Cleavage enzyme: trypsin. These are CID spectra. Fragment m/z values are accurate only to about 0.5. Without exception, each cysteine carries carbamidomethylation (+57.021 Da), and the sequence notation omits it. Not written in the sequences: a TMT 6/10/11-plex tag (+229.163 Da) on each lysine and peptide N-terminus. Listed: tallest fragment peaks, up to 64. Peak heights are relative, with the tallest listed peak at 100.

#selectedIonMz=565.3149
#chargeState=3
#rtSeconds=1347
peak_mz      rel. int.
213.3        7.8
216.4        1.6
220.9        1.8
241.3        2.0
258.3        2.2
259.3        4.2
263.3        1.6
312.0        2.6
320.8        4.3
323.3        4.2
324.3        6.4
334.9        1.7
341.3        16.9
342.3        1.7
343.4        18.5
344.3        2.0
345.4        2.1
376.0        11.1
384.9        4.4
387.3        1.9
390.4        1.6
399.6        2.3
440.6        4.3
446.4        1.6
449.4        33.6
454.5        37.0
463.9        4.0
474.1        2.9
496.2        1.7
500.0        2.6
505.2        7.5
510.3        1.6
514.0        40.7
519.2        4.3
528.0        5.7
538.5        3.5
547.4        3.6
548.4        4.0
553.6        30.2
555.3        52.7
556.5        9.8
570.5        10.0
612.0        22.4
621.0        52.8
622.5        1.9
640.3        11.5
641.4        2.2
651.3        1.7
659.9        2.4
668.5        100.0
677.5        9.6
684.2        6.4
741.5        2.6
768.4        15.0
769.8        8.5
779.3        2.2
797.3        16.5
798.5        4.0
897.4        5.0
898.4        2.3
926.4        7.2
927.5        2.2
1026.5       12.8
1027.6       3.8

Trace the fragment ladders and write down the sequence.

The precursor, m/z 565.3149 with charge state 3+, has neutral mass 1692.923 Da.

Take water plus a proton (19.018) as the start and read the y series from the C-terminus:
y2 213.3: +194.3 = possibly G + H, or P + P (order not shown)
y3 341.3: +128.0 = Q
y4 454.5: +113.2 = L/I
y5 555.3: +100.8 = T
y7 797.3: +242.0 = possibly E + L/I, or N + Q (order not shown)
y8 926.4: +129.1 = E
The last y ion falls 767.5 short of MH+, which corresponds to residues not identified by this step

Start at 1.007 (a proton) and follow the b series from the N-terminus:
b1 343.4: +342.4 = L/I with the terminal +229.16
b3 553.6: +210.2 = possibly L/I + P (order not shown)
b4 640.3: +86.7 = S
b5 768.4: +128.1 = Q
b6 897.4: +129.0 = E
b7 1026.5: +129.1 = E

From b 1026.5, y 555.3 and the neutral mass: 113.1 = L/I

These steps get as far as L{210.2}SQEELTLQ{194.3}, leaving the gaps open. I and L are not distinguished.

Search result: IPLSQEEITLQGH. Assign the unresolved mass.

- PL: calculated 210.137, observed 210.2
- GH: calculated 194.080, observed 194.3
The peptide's calculated mass is 1692.925 Da.

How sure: 99%
Explained peaks: 213.3 is y2, 341.3 is y3, 343.4 is b1, 449.4 is b6(2+), 454.5 is y4, 463.9 is y8(2+), 514.0 is b7(2+), 528.0 is y9(2+), 553.6 is b3, 555.3 is y5, 570.5 is b8(2+), 612.0 is b9-H2O(2+), 621.0 is b9(2+), 640.3 is b4, 641.4 is b4 M+1, 668.5 is y6 or b10-H2O(2+), 677.5 is b10(2+), 741.5 is b11(2+), 768.4 is b5, 769.8 is b12(2+), 797.3 is y7, 798.5 is y7 M+1, 897.4 is b6, 898.4 is b6 M+1, 926.4 is y8, 927.5 is y8 M+1, 1026.5 is b7, 1027.6 is b7 M+1